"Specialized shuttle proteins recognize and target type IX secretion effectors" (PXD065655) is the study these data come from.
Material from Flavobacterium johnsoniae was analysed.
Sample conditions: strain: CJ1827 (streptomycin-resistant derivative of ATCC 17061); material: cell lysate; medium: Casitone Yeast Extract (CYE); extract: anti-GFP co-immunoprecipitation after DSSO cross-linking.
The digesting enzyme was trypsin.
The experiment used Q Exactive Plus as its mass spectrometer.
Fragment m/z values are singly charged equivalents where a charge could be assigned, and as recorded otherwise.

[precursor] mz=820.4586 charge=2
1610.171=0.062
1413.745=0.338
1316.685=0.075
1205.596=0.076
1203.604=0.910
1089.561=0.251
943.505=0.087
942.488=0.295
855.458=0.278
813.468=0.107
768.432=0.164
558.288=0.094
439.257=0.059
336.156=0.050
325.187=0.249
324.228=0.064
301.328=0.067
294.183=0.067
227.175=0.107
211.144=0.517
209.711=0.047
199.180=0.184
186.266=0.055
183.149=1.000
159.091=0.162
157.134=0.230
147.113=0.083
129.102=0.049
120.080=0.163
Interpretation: LLPINFSSPLYTFK
P(correct): 0.99
Other candidates: none found
PTMs: none; Formula: C81H122N16O20; Bond coverage: 10 of 13; Measured neutral mass: 1638.903 Da; Residues the ladder does not order: P9-L10, Y11-T12
Labelled peaks:
internal-LP-CO: 183.149
y10: 1203.604
internal-LP: 211.144
y12: 1413.745
y8: 942.488
y7: 855.458
y9: 1089.561
internal-PIN: 325.187
a2: 199.180
y6: 768.432
imm F: 120.080
b2: 227.175
y4: 558.288
y1: 147.113
y11: 1316.685
y2: 294.183
b3: 324.228
y1-H2O: 129.102